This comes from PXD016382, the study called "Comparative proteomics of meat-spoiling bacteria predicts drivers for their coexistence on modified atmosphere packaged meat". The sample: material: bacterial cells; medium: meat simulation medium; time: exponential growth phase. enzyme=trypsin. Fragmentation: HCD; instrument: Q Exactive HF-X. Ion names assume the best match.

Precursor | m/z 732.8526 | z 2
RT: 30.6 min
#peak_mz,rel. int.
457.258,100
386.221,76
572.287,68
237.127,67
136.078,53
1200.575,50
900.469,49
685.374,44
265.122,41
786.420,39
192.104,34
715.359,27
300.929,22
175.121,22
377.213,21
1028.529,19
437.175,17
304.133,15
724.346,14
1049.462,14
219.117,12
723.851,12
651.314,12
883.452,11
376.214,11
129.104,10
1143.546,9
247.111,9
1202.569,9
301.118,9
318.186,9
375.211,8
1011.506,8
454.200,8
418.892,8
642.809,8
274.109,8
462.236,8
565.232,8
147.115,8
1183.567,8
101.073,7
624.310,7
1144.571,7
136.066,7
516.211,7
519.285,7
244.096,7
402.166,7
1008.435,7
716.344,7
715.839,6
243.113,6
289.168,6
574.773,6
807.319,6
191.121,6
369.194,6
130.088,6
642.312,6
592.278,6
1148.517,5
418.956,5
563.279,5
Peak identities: y1 = 175.121, y2 = 289.168, y3 = 386.221, y4 = 457.258, y5 = 572.287, y6 = 685.374, y7 = 786.420, y8 = 900.469, y9 = 1028.529, y10 = 1143.546, y11 = 1200.575, y12^2 = 651.314, b2 = 265.122, b4 = 437.175, b5 = 565.232, b9 = 1008.435, y3-17 = 369.194, y8-17 = 883.452, y9-17 = 1011.506, y10-18^2 = 563.279, y11-17 = 1183.567, y11-17^2 = 592.278, y12-18^2 = 642.312, y12-17^2 = 642.809, b2-18 = 247.111, b3-18 = 304.133, a2 = 237.127, precursor-18^2 = 723.851, precursor-17^2 = 724.346, int. QN = 243.113, int. DQ = 244.096, int. TGD = 274.109, int. GDQ = 301.118, int. TGDQ = 402.166, imm. Q = 101.073, imm. Y = 136.078
Match: YTGDQNTLDAPNR (99%)
Modified residues: none | Mass error: +18.1 ppm | Bond coverage: 12 of 12 | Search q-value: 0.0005 | Observed mass: 1463.691 Da